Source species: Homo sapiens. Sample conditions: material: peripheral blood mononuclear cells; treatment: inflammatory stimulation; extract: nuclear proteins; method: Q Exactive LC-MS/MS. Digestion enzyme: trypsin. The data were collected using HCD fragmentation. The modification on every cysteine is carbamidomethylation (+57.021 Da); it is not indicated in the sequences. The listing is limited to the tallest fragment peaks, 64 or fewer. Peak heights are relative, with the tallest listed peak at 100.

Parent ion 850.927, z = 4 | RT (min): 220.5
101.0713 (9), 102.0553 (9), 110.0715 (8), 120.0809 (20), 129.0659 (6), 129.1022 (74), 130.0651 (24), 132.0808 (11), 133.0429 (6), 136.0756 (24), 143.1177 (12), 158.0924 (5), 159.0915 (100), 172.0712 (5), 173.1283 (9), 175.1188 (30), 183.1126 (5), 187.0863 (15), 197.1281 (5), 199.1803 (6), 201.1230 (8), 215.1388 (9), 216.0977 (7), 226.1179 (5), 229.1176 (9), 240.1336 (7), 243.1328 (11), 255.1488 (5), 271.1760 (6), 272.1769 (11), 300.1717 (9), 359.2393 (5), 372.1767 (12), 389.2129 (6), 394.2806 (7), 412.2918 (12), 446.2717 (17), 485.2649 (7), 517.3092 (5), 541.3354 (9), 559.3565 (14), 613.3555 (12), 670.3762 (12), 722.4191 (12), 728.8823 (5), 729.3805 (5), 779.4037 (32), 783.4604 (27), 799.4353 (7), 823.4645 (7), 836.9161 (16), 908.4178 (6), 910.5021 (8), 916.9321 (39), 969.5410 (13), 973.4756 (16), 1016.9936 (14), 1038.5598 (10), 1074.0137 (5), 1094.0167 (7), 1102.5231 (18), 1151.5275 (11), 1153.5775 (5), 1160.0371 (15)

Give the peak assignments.
101.0713 [immonium Q], 102.0553 [immonium E], 120.0809 [immonium F], 133.0429 [immonium C(cam)], 136.0756 [immonium Y], 143.1177 [a2], 158.0924 [y1-NH3], 159.0915 [immonium W], 172.0712 [internal GN], 173.1283 [internal SL-CO], 175.1188 [y1], 183.1126 [internal SL-H2O], 201.1230 [internal SL], 215.1388 [internal LE-CO], 216.0977 [internal QS], 229.1176 [internal LD], 243.1328 [internal LE], 272.1769 [internal LW-CO], 300.1717 [internal LW], 359.2393 [y3], 372.1767 [internal LEE], 394.2806 [b4-H2O], 412.2918 [b4], 446.2717 [y4], 541.3354 [b5], 559.3565 [y5], 670.3762 [b6], 722.4191 [y6], 728.8823 [y12 2+], 729.3805 [y12 2+ isotope], 779.4037 [y13 2+], 783.4604 [b7], 823.4645 [y7], 836.9161 [y14 2+], 908.4178 [y15-NH3 2+], 910.5021 [y8], 916.9321 [y15 2+], 969.5410 [b8], 973.4756 [y16 2+], 1016.9936 [y17 2+], 1038.5598 [y9], 1074.0137 [y18 2+], 1094.0167 [y19-NH3 2+], 1102.5231 [y19 2+], 1151.5275 [y20-NH3 2+], 1153.5775 [y10], 1160.0371 [y20 2+]

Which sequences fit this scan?
GLKLEELWLDGNSLCDTFRDQSTYISAIR
Match probability: 0.99